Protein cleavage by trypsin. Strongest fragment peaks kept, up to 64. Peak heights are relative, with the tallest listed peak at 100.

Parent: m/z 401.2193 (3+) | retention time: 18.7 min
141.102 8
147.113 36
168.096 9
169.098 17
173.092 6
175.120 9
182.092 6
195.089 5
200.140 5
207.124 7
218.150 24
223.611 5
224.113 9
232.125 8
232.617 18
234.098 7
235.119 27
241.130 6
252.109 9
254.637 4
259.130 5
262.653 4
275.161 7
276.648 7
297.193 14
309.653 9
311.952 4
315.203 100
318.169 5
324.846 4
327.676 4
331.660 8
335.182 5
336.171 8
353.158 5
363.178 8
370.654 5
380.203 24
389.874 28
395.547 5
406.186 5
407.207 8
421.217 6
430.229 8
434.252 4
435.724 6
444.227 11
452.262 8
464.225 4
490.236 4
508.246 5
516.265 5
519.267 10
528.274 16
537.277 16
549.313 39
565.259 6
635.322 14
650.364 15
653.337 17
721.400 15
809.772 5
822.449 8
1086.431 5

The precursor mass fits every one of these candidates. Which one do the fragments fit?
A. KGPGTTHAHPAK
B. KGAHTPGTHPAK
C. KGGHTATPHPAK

C

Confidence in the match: 99%
Ion assignments:
y3 315.203
y5 549.313
y1 147.113
int(PH) 235.119
y2 218.150
b4 380.203
b5-NH3(2+) 232.617
b2-NH3 169.098
b7 653.337
b11(2+) 528.274
y11(2+) 537.277
y7 721.400
y6 650.364
b7-H2O 635.322
y3-H2O 297.193
b9(2+) 444.227
b11-H2O(2+) 519.267
int(GGH) 252.109
y8 822.449
b4-NH3 363.178
int(ATPH) 407.207
y4 452.262
b5-H2O(2+) 232.125
int(PH-CO) 207.124
y5(2+) 275.161
b6(2+) 276.648
int(TA) 173.092
b4-NH3(2+) 182.092
b5(2+) 241.130
precursor-NH3(3+) 395.547
b7-H2O(2+) 318.169
int(GGHT) 353.158
int(GH) 195.089
y2-H2O 200.140
b5-NH3 464.225
y4-H2O 434.252